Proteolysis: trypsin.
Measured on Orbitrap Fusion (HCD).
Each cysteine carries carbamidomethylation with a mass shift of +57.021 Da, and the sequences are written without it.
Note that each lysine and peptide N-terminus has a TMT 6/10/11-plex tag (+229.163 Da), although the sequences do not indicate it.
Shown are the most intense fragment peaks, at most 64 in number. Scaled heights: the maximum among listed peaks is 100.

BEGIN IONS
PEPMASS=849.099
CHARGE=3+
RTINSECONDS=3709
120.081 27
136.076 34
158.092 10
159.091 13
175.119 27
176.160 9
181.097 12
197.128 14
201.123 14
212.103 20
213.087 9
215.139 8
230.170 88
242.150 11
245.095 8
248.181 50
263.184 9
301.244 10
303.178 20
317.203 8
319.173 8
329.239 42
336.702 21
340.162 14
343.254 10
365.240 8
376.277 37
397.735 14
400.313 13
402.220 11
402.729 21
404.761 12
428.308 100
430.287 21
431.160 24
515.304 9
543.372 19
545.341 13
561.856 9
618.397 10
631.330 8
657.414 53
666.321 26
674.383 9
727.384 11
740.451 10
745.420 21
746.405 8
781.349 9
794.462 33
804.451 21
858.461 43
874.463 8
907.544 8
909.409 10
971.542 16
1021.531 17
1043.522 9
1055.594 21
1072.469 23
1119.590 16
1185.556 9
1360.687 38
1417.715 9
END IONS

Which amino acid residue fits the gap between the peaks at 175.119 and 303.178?
Difference 128.059, in line with glutamine (Q) (residue mass 128.059).

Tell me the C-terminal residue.
That is arginine (R).

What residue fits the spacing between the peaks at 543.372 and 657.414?
The peaks are 114.042 apart, matching asparagine (N) with residue mass 114.043.

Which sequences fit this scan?
  SLLNM[+15.9949]LSDLQIYQDSFEQR 99%

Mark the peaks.
120.081 → imm F
136.076 → imm Y
158.092 → y1-NH3
175.119 → y1
230.170 → whole tag
303.178 → y2
317.203 → b1
430.287 → b2
543.372 → b3
657.414 → b4
666.321 → y5
740.451 → b5-CH4SO
781.349 → y6
804.451 → b5
909.409 → y7
1055.594 → b8-CH4SO
1072.469 → y8
1119.590 → b8
1185.556 → y9
Likely also present: VVPM[+15.9949]ADIITPNQFEAELLSGR, 3+, precursor 849.12. Ions: y3 319.173, b2 428.308, y5 545.341, y6 674.383, y7 745.420, b6 858.461, y8 874.463, b7 971.542, y9 1021.531, y12 1360.687